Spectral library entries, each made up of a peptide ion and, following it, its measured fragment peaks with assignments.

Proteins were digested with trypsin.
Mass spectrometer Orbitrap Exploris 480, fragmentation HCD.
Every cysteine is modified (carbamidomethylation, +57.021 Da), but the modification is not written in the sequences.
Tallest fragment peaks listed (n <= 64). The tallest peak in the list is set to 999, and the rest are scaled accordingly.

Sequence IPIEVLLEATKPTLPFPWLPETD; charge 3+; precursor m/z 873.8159
pic 120.081 / 140 "F immonium"
pic 129.102 / 167
pic 136.076 / 121
pic 147.113 / 43
pic 159.092 / 72 "W immonium"
pic 175.119 / 48
pic 183.150 / 68 "a2"
pic 199.108 / 145 "PT internal"
pic 202.082 / 50
pic 211.144 / 86 "b2"
pic 227.102 / 452 "PE internal"
pic 235.092 / 185 "y2"
pic 256.146 / 70 "PW-CO internal"
pic 271.103 / 43
pic 284.140 / 168 "PW internal"
pic 304.128 / 53
pic 328.151 / 180 "PET internal"
pic 340.187 / 91 "PIE internal"
pic 346.124 / 48 "y3-H2O"
pic 397.224 / 116 "PWL internal"
pic 439.256 / 80 "PIEV internal"
pic 443.177 / 227 "y4-H2O"
pic 453.273 / 62 "b4"
pic 461.188 / 999 "y4"
pic 552.339 / 191 "b5"
pic 553.349 / 51
pic 556.314 / 47 "PTLPF internal"
pic 574.275 / 82 "y5"
pic 641.340 / 52
pic 665.424 / 157 "b6"
pic 702.312 / 87
pic 778.504 / 72 "b7"
pic 794.469 / 50
pic 821.442 / 94 "y14(2+)"
pic 821.710 / 46
pic 857.414 / 86 "y7"
pic 865.510 / 109
pic 868.971 / 51
pic 869.207 / 56
pic 882.026 / 55 "b16(2+)"
pic 882.524 / 77 "b16(2+)+i"
pic 907.554 / 111 "b8"
pic 916.550 / 47
pic 948.521 / 46
pic 949.516 / 50
pic 952.522 / 46
pic 967.556 / 63
pic 968.526 / 58
pic 978.582 / 67 "b9"
pic 997.198 / 110
pic 997.533 / 250
pic 1030.930 / 75
pic 1036.547 / 141
pic 1047.406 / 47
pic 1061.618 / 89 "b10-H2O"
pic 1080.630 / 69
pic 1144.649 / 45
pic 1149.627 / 119
pic 1181.659 / 46
pic 1262.702 / 55
pic 1381.759 / 49
pic 1518.929 / 53 "b14"
pic 1763.033 / 45 "b16"
pic 1764.018 / 60
Conf.: secure